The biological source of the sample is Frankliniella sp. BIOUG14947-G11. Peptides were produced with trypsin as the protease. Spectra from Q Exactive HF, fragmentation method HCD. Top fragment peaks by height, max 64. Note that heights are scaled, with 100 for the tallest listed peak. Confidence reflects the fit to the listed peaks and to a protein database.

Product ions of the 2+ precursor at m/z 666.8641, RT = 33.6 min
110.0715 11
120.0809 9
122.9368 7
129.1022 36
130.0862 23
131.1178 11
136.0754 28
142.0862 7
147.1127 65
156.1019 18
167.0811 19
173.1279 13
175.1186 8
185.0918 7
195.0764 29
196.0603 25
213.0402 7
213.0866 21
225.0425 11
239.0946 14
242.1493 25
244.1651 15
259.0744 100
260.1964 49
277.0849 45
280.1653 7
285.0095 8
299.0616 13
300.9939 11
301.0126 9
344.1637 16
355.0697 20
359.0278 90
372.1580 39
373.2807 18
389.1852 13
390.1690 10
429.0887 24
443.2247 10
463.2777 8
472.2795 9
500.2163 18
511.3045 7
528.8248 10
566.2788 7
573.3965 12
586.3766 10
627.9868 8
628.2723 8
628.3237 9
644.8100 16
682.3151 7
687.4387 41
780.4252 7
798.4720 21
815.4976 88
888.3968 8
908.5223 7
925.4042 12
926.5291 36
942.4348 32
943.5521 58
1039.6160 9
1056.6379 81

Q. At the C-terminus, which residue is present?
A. Lysine, symbol K.

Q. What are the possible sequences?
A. EM(ox)LQQNK(lac)ILK
How sure: fairly high
Also possible: none close

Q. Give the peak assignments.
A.
- y1-18, 129.1022
- y1-17, 130.0862
- y1, 147.1127
- b2-64, 213.0866
- int(LQ), 242.1493
- b2-18, 259.0744
- y2, 260.1964
- b2, 277.0849
- b3-18, 372.1580
- y3, 373.2807
- int(M(ox)LQ), 389.1852
- b3, 390.1690
- int(QNK(lac)), 443.2247
- y7^2, 472.2795
- b4-18, 500.2163
- y8^2, 528.8248
- y4, 573.3965
- b5-18, 628.2723
- y5, 687.4387
- y6-17, 798.4720
- y6, 815.4976
- y7-17, 926.5291
- b7-18, 942.4348
- y7, 943.5521
- y8-17, 1039.6160
- y8, 1056.6379

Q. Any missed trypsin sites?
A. Zero missed sites.

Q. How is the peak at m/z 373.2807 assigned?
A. m/z 373.2807 is y3: the last 3 residues (ILK), charge 1+.

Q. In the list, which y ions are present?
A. y1, y2, y3, y4, y5, y6, y7 and y8.